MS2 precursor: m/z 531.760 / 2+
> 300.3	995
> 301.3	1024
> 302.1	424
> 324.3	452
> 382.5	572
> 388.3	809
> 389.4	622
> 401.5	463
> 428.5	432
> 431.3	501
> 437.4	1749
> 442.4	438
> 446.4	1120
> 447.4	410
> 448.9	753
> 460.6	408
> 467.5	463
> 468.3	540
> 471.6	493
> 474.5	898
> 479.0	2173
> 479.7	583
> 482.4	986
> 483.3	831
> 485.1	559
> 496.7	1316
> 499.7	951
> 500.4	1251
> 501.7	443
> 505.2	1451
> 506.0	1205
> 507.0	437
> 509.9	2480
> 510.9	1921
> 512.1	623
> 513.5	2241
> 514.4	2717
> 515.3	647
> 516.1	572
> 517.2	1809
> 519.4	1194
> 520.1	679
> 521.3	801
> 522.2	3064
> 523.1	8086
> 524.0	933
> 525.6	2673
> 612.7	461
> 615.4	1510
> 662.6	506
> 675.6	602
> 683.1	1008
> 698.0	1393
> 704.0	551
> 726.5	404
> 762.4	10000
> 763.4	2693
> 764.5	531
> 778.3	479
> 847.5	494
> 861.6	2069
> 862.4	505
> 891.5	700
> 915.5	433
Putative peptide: NSVFQQGM(+15.99)K(+8.01) - 0.98
Modified residues: oxidation on M8 and a heavy SILAC label on K9 | Theoretical neutral mass: 1061.5055 Da | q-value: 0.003 | Observed mass: 1061.505 Da
Explained peaks:
> 300.3	995 ?
> 301.3	1024 b3
> 302.1	424 ?
> 324.3	452 ?
> 382.5	572 ?
> 388.3	809 ?
> 389.4	622 ?
> 401.5	463 ?
> 428.5	432 ?
> 431.3	501 ?
> 437.4	1749 ?
> 442.4	438 ?
> 446.4	1120 ?
> 447.4	410 ?
> 448.9	753 ?
> 460.6	408 ?
> 467.5	463 ?
> 468.3	540 ?
> 471.6	493 ?
> 474.5	898 ?
> 479.0	2173 ?
> 479.7	583 ?
> 482.4	986 ?
> 483.3	831 ?
> 485.1	559 ?
> 496.7	1316 ?
> 499.7	951 ?
> 500.4	1251 ?
> 501.7	443 ?
> 505.2	1451 ?
> 506.0	1205 ?
> 507.0	437 ?
> 509.9	2480 ?
> 510.9	1921 ?
> 512.1	623 ?
> 513.5	2241 ?
> 514.4	2717 ?
> 515.3	647 ?
> 516.1	572 ?
> 517.2	1809 ?
> 519.4	1194 ?
> 520.1	679 ?
> 521.3	801 ?
> 522.2	3064 ?
> 523.1	8086 precursor-H2O++
> 524.0	933 ?
> 525.6	2673 ?
> 612.7	461 ?
> 615.4	1510 y5
> 662.6	506 ?
> 675.6	602 ?
> 683.1	1008 ?
> 698.0	1393 ?
> 704.0	551 ?
> 726.5	404 ?
> 762.4	10000 y6
> 763.4	2693 y6 M+1
> 764.5	531 ?
> 778.3	479 ?
> 847.5	494 ?
> 861.6	2069 y7
> 862.4	505 ?
> 891.5	700 b8-NH3
> 915.5	433 ?

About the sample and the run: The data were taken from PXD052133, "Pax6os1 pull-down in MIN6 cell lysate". Source organism: Mus musculus. Conditions of this sample: strain: MIN6; material: cell lysate; treatment: RNA pull-down; bait: Pax6os1 (heavy) mixed with Slc16a1 3' UTR control (light). Proteolysis: trypsin. Fragment spectra were generated by CID and measured on Orbitrap Fusion. Expect fragment mass errors of up to 0.5 m/z.